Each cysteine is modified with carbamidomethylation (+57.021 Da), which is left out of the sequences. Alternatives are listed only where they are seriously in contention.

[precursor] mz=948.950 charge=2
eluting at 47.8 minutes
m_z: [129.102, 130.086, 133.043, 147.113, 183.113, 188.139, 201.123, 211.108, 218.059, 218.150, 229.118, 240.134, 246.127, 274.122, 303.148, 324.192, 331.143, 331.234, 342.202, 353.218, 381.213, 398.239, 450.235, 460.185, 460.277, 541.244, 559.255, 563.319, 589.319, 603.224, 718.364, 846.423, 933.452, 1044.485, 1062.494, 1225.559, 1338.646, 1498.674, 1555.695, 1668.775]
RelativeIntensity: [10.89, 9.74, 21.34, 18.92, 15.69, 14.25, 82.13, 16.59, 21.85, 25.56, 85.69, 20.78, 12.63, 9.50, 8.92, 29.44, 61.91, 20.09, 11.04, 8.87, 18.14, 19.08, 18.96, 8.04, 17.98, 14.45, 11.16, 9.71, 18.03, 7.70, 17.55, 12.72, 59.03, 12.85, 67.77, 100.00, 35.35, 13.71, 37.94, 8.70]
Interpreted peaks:
y(1)+: 147.113
y(2)+: 218.150
y(3)+: 331.234
y(4)+: 460.277
y(5)+: 589.319
y(6)+: 718.364
y(7)+: 846.423
y(8)+: 933.452
y(9)+: 1062.494
y(10)+: 1225.559
y(11)+: 1338.646
y(12)+: 1498.674
y(13)+: 1555.695
y(14)+: 1668.775
b(2)+: 229.118
b(3)+: 342.202
b(5)+: 559.255
y(1)-H2O+: 129.102
y(1)-NH3+: 130.086
y(9)-H2O+: 1044.485
b(2)-H2O+: 211.108
b(3)-H2O+: 324.192
b(4)-H2O+: 381.213
b(5)-H2O+: 541.244
a(2)+: 201.123
int(GC): 218.059
int(CL-CO): 246.127
int(CL): 274.122
int(LGC): 331.143
imm(C(cam)): 133.043
Peptide: EVLGCLYESQEEELAK
P(correct): 99%
Not ruled out: none
Mods: only the fixed ones
Elemental formula: C81H129N19O31S
Calculated monoisotopic mass: 1895.8823 Da
Backbone bonds with an ion: 14 of 15
Taxon: Homo sapiens
Residues whose order the peaks leave open: E1-V2

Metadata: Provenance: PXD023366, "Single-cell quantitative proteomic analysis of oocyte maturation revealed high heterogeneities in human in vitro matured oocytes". Sample from Homo sapiens. Proteins were subjected to digestion with trypsin. MS2 spectra: HCD, acquired on Q Exactive HF.